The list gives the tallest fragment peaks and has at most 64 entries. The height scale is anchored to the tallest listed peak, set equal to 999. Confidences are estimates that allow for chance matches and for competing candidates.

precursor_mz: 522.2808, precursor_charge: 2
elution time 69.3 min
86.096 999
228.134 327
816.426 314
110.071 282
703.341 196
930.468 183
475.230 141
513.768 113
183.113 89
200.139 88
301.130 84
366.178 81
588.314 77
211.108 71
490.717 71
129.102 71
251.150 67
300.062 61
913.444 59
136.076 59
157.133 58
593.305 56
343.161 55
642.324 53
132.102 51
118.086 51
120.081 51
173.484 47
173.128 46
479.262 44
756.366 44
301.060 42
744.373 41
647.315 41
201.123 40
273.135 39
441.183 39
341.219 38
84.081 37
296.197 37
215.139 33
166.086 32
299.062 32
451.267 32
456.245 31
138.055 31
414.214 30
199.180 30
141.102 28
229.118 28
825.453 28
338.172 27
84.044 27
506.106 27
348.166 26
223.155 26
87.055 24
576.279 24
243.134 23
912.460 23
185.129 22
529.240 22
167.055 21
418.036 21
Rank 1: INIDIHYGV
Certainty: 99%
Mods: none; Calculated monoisotopic mass: 1042.5447 Da; Precursor mass error: +2.2 ppm; Intensity explained: 73%; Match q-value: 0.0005; Order not fixed by the main ion series: Y7-G8
Fragment matches:
m/z 86.096: immonium L/I
m/z 87.055: immonium N
m/z 110.071: immonium H
m/z 118.086: y1
m/z 136.076: immonium Y
m/z 200.139: a2
m/z 201.123: internal-ID-CO
m/z 211.108: b2-NH3
m/z 223.155: internal-IH-CO
m/z 228.134: b2
m/z 229.118: internal-ID
m/z 251.150: internal-IH
m/z 273.135: internal-HY-CO
m/z 301.130: internal-HY
m/z 338.172: y3
m/z 341.219: b3
m/z 343.161: internal-NID
m/z 366.178: internal-DIH
m/z 414.214: internal-IHY
m/z 456.245: b4
m/z 475.230: y4
m/z 479.262: internal-IDIH
m/z 513.768: precursor-NH3++
m/z 529.240: internal-DIHY
m/z 588.314: y5
m/z 703.341: y6
m/z 816.426: y7
m/z 912.460: y8-H2O
m/z 913.444: y8-NH3
m/z 930.468: y8

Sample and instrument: The specimen is from Homo sapiens. Experimental condition: run type: fraction series; strain: SK-N-MC expressing HLA-A*02:01; material: cells; health: Ewing sarcoma; treatment: interferon gamma; dose: 100 IU/mL; time: 24 h; extract: HLA class I peptides (bb7.2 immunoprecipitation); fraction: 2. Was there a digestion step? No, the peptides were measured without protease treatment. Mass spectrometer Orbitrap Fusion, fragmentation HCD.